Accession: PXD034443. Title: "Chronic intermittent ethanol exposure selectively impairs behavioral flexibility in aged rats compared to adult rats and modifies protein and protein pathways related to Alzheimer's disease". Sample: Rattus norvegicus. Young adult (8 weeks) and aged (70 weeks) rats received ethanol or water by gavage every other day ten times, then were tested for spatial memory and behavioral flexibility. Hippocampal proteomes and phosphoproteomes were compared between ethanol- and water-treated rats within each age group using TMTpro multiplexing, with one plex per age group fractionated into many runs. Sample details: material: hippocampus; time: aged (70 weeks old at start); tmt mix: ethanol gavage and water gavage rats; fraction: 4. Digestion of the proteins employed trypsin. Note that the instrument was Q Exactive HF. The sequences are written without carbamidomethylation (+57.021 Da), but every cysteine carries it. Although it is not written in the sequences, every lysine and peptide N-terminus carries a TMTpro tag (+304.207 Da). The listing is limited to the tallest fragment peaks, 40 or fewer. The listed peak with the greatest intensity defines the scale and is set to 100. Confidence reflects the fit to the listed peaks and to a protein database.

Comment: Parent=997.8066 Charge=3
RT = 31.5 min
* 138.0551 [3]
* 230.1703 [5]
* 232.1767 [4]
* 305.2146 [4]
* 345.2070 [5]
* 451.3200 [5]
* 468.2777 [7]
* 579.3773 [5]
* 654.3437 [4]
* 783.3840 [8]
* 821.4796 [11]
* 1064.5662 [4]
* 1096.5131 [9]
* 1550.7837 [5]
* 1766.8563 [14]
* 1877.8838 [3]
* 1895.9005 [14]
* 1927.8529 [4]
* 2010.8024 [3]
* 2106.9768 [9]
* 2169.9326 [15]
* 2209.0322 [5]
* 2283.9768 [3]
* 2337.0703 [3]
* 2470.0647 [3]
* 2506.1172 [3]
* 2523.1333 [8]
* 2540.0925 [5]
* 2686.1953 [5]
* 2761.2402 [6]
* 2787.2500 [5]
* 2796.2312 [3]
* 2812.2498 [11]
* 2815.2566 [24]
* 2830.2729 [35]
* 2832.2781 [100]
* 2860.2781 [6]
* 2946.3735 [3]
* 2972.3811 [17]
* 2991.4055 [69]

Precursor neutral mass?
That works out to 2990.398 Da: (m/z − 1.00728) × 3.

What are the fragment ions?
305.2146 cleaved tag | 451.3200 y1 | 468.2777 b1 | 579.3773 y3 | 654.3437 b3 | 783.3840 b4 | 821.4796 y5 | 1064.5662 y8 | 1096.5131 b7 | 1550.7837 y12 | 1766.8563 y14 | 1877.8838 y15-H2O | 1895.9005 y15 | 1927.8529 b14 | 2209.0322 y18 | 2470.0647 b20 | 2506.1172 y21-H2O | 2991.4055 p

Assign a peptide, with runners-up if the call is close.
YGEETPDESENRSEAGDNQGAK, probability 99%